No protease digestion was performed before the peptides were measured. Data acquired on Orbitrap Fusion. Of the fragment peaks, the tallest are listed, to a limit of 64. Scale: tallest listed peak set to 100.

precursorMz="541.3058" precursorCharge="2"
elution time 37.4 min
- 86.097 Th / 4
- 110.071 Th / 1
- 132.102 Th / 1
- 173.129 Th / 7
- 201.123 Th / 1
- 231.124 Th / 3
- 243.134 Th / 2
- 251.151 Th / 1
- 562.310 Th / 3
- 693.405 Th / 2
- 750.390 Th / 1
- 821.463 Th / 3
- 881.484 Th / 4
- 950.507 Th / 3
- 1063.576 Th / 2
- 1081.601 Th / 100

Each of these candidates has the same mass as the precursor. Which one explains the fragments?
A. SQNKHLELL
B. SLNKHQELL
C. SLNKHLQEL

It's C: SLNKHLQEL. Tally of matched b and y ions: 2 for A, 4 for B and 6 for C.

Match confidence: confident, 99%
What each peak is:
imm. L/I	86.097
imm. H	110.071
y1	132.102
a2	173.129
b2	201.123
y2-H2O	243.134
b5-H2O	562.310
b6	693.405
b7	821.463
y7	881.484
b8	950.507
p	1081.601